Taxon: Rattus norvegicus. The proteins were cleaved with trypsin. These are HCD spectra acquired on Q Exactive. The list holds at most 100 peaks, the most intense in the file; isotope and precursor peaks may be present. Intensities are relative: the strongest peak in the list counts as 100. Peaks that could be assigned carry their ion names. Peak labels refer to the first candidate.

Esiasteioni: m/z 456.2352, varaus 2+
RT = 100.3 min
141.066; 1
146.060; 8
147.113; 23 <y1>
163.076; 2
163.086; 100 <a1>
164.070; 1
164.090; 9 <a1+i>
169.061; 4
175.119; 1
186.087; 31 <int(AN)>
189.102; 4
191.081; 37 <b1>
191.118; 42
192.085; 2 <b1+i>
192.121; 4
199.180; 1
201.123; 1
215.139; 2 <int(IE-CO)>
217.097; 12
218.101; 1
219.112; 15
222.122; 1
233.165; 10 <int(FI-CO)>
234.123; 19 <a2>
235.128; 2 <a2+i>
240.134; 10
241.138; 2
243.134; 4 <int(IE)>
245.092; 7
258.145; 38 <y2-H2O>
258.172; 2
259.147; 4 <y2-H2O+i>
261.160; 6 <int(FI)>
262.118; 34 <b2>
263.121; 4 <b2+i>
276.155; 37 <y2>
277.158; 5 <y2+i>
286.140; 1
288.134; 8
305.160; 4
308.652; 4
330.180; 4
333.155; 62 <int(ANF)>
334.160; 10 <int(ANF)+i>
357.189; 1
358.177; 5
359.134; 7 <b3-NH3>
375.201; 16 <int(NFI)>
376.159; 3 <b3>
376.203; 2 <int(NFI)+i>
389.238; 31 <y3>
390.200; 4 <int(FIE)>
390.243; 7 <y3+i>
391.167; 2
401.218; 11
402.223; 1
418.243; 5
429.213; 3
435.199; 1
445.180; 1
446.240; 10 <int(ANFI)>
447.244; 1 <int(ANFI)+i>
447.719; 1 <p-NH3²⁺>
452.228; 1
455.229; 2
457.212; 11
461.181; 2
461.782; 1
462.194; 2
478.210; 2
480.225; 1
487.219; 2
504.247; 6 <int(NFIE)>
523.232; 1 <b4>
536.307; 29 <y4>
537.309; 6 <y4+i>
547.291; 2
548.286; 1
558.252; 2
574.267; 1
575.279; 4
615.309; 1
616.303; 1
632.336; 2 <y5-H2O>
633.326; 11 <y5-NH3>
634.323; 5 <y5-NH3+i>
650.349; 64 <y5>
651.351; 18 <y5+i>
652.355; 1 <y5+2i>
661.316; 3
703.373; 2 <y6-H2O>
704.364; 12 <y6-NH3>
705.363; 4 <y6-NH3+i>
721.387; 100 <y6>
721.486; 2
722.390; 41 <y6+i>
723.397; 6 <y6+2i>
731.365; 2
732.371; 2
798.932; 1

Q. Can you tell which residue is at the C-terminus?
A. Lysine, i.e. K.

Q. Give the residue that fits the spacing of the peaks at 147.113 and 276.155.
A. For a gap of 129.042, the match is glutamate (E), with residue mass 129.043.

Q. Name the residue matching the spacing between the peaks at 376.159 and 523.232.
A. They sit 147.073 apart, and that matches phenylalanine (F) (residue mass 147.068).

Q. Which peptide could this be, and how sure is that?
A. [Carbamyl]-FANFIEK (0.85) / none of these (0.15)

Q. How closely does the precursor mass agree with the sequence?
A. By calculation the m/z is 456.2347, which means an error of +1.1 ppm.